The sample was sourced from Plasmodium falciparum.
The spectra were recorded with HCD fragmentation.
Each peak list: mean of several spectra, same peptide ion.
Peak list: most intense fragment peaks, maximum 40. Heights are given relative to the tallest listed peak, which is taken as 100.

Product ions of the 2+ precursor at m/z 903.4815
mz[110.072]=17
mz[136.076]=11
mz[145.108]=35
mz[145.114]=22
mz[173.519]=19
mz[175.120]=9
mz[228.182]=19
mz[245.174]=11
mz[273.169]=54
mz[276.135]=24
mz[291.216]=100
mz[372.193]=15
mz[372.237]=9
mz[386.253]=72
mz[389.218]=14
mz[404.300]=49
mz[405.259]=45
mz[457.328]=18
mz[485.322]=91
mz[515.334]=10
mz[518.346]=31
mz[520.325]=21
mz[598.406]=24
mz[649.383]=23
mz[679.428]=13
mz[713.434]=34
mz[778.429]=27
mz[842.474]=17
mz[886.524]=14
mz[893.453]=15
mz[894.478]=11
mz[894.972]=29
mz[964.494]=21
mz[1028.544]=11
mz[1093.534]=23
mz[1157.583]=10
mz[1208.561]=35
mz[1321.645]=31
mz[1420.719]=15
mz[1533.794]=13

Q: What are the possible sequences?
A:
1. [+144.1021]-QLVIDEADEMLNK[+144.1021] - very strong, 99%

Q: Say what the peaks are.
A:
291.216,y1
405.259,y2
518.346,y3
649.383,y4
778.429,y5
893.453,y6
964.494,y7
1093.534,y8
1208.561,y9
1321.645,y10
1420.719,y11
1533.794,y12
273.169,b1
386.253,b2
485.322,b3
598.406,b4
713.434,b5
842.474,b6
1028.544,b8
1157.583,b9
245.174,a1
457.328,a3
894.478,precursor-H2O 2+
894.972,precursor-NH3 2+
145.108,cleaved tag

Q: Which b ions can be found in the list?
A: b1, b2, b3, b4, b5, b6, b8 and b9.